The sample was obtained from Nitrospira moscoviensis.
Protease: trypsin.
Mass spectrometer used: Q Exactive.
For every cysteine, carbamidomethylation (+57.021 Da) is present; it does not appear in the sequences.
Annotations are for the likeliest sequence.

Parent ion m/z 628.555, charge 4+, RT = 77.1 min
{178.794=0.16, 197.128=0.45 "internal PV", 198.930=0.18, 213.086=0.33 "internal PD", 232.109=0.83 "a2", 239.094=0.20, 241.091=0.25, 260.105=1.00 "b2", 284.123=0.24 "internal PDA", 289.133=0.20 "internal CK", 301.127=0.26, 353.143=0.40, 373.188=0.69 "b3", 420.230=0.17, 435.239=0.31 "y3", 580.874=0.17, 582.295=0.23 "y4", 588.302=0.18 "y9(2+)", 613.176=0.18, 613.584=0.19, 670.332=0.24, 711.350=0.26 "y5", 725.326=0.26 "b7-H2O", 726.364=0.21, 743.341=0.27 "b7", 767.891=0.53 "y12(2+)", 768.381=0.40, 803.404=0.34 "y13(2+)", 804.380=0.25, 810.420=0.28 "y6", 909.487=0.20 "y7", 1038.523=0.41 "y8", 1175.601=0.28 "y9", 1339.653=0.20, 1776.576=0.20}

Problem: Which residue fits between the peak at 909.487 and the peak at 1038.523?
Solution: The two peaks differ by 129.036; this matches glutamate (E), residue mass 129.043.

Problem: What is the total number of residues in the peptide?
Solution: The peptide has 21 residues.

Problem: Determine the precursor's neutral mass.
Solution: Evaluating 4 × (m/z − 1.00728) gives 2510.191 Da.

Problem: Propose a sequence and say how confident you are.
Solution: CVIPDASYAPVYHEVVEFCKK (99%)